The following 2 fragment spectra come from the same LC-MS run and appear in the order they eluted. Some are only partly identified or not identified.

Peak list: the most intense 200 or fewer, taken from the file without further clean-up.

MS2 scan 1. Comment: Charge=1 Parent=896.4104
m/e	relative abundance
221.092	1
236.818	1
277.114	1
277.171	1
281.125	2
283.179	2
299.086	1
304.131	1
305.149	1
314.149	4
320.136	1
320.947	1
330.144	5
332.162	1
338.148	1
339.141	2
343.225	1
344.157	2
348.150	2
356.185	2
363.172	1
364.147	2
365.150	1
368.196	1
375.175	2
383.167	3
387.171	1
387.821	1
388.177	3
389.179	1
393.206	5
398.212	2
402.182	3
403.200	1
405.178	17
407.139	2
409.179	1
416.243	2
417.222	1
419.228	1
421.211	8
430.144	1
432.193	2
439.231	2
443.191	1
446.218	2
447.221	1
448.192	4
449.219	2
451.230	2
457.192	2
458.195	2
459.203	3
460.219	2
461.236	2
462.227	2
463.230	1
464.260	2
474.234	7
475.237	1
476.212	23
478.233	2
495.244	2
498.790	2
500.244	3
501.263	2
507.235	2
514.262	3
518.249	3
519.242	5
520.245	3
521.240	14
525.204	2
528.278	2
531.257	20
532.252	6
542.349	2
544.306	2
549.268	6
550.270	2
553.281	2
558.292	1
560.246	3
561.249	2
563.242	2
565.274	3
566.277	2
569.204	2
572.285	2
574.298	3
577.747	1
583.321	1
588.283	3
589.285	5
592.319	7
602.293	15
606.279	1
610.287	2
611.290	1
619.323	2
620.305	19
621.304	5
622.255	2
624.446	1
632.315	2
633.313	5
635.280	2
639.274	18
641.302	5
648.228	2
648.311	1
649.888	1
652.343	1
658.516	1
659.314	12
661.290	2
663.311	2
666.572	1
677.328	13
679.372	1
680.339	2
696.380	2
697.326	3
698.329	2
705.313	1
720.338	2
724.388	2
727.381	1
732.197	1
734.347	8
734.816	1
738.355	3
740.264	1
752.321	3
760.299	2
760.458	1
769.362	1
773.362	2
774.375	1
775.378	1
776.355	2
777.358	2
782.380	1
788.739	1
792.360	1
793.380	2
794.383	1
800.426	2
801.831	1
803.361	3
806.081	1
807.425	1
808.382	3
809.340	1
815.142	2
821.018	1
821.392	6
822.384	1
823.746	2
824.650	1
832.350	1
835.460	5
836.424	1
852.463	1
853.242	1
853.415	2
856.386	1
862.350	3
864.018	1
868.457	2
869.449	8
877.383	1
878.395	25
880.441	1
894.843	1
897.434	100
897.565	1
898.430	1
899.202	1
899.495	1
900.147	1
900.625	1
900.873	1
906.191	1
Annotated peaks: 277.114 y4+, 348.150 y5+, 405.178 y6+, 476.212 y7+, 639.274 y8+, 738.355 y9+, 421.211 b4+, 549.268 b6+, 620.305 b7+, 677.328 b8+, 734.347 b9+, 821.392 b10+, 330.144 y5-H2O+, 387.171 y6-H2O+, 720.338 y9-H2O+, 474.234 b5-H2O+, 531.257 b6-H2O+, 602.293 b7-H2O+, 659.314 b8-H2O+, 803.361 b10-H2O+, 592.319 a7+, 793.380 a10+, 878.395 precursor-H2O+, 363.172 internal-YAGA, 475.237 b5-H2O+ M+1, 532.252 b6-H2O+ M+1, 550.270 b6+ M+1, 621.304 b7+ M+1, 794.383 a10+ M+1, 822.384 b10+ M+1
Assignment: ASVYAGAGGSG [0.98]
Calculated monoisotopic mass: 895.4036 Da; Matched intensity: 38%; Species: Homo sapiens; Order not shown by the fragments: A1-S2

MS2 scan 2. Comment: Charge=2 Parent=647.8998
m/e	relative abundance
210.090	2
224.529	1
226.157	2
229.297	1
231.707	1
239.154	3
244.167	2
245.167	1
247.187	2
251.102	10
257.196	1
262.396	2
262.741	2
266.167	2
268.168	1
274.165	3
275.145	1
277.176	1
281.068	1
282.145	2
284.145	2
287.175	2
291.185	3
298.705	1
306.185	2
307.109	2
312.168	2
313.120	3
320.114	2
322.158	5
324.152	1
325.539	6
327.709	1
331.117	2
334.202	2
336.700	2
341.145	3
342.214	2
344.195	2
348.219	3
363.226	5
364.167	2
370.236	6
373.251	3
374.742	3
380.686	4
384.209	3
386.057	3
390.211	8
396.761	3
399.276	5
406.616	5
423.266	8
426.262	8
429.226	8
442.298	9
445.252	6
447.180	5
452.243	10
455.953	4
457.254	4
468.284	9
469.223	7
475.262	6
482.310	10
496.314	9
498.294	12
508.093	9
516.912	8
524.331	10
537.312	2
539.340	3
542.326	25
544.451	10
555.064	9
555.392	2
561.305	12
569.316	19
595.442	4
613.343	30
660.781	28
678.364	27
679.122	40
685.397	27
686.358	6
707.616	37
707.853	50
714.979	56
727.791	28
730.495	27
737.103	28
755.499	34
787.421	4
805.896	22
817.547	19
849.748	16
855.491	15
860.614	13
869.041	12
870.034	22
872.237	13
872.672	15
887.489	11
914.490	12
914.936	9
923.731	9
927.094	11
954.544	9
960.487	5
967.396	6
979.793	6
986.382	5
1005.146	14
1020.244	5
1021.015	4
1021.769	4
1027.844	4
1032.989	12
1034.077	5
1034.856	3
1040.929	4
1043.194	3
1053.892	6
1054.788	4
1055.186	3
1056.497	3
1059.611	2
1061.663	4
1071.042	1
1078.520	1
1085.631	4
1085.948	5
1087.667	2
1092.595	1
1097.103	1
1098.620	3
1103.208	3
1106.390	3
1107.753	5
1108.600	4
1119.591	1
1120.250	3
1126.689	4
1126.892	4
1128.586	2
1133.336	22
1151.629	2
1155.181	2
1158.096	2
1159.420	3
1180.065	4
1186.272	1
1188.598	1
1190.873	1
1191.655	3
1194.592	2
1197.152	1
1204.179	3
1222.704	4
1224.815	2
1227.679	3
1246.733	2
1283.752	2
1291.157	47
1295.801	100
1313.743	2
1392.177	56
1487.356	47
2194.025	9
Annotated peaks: -
Assignment: no peptide assigned

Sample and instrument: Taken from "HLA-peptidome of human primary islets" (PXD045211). The sample was taken from Homo sapiens. Islets lysed by bead beating in IGEPAL buffer; HLA-I complexes immunoprecipitated with W6/32 beads, peptides acid-eluted, 5 kDa filtered, C18 cleaned; nanoElute Aurora C18 60 min gradient on timsTOF SCP, DDA-PASEF. Sample conditions: material: pancreatic islets; clinical group: non-diabetic donor; treatment: none (untreated); extract: HLA class I-bound peptides (W6/32 immunoprecipitation). Which protease was used? None; the peptides were measured undigested. The instrument used was timsTOF SCP.